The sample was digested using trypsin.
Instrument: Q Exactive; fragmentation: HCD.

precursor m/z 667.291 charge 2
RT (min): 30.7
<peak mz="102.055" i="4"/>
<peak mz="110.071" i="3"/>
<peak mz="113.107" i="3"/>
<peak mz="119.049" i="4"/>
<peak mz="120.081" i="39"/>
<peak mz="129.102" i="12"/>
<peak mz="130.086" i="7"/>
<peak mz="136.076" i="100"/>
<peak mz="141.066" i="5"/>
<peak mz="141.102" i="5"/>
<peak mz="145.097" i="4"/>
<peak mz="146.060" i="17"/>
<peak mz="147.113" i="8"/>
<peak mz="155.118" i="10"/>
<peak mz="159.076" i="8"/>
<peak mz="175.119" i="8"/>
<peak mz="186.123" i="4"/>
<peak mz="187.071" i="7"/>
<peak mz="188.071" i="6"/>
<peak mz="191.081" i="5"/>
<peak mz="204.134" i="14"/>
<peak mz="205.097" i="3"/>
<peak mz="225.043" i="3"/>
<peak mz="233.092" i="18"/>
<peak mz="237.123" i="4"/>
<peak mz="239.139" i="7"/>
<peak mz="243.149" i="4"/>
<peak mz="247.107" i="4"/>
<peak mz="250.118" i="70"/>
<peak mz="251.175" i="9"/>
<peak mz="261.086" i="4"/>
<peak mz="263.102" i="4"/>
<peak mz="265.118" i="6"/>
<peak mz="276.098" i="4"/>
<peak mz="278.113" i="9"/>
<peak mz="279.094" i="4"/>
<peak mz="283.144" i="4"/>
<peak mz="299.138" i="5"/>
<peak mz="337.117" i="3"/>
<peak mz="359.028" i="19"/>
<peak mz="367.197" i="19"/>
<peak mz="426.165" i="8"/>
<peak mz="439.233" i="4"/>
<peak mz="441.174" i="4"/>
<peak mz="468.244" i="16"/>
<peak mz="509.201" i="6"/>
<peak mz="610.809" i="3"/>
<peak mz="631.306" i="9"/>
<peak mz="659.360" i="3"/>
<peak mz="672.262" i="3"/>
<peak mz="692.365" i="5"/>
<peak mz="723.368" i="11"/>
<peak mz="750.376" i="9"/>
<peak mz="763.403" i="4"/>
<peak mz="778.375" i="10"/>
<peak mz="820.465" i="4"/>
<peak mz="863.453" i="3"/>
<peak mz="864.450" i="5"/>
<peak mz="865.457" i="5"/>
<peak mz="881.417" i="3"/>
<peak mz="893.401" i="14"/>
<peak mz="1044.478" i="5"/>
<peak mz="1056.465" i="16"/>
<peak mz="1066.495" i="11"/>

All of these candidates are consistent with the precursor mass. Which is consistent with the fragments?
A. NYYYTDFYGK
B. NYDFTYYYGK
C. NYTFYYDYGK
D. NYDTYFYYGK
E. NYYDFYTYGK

Select E (NYYDFYTYGK). b and y ions matched: 7 for A, 5 for B, 5 for C, 5 for D and 10 for E.

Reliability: high, 99%
Peak annotations: 147.113 is y1, 204.134 is y2, 367.197 is y3, 468.244 is y4, 631.306 is y5, 778.375 is y6, 893.401 is y7, 1056.465 is y8, 278.113 is b2, 441.174 is b3, 129.102 is y1-H2O, 130.086 is y1-NH3, 186.123 is y2-H2O, 261.086 is b2-NH3, 250.118 is a2, 237.123 is internal YT-CO, 247.107 is internal YT-H2O, 263.102 is internal DF, 265.118 is internal YT, 279.094 is internal YD, 426.165 is internal YDF, 120.081 is imm. F, 136.076 is imm. Y